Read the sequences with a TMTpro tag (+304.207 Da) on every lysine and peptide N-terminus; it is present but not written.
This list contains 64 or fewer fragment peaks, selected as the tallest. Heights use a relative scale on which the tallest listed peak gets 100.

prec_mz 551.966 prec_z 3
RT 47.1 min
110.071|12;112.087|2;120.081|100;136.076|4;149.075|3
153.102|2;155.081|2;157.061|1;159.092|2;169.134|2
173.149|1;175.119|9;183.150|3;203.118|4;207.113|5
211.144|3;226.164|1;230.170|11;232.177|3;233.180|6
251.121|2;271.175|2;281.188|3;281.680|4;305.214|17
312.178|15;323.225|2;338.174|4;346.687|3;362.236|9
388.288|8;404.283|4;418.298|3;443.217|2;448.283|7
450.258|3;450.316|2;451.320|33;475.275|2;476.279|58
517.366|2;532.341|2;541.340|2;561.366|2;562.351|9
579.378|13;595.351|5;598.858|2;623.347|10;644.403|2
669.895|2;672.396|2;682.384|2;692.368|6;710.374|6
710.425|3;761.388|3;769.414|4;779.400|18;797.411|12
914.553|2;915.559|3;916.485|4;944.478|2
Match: GNFSSFMQK, very high, 99%
Modifications: only the fixed ones
Formula: C62[13C]14H118N14[15N]4O20S
Explained intensity: 69%
Bonds covered: 8 of 8
Organism: Homo sapiens
Residues the ladder does not order: none
Assigned peaks: imm(F) at 120.081; b2 at 476.279; y1 at 451.320; b5-H2O at 779.400; cleaved tag at 305.214; y2 at 579.378; b5 at 797.411; b3 at 623.347; y2-NH3 at 562.351; b1 at 362.236; a2 at 448.283; b4 at 710.374; b4-H2O at 692.368; a3 at 595.351; y2-NH3(2+) at 281.680; a5 at 769.414; a6 at 916.485; y3 at 710.425; y2-H2O at 561.366; a4 at 682.384; b6 at 944.478; y1(2+) at 226.164

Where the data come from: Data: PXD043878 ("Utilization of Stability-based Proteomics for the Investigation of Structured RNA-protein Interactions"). The sample is from Homo sapiens. The sample: strain: LNCaP; material: nuclear lysate. Protease: trypsin. Tandem mass spectra were obtained on Orbitrap Exploris 480 by means of HCD fragmentation.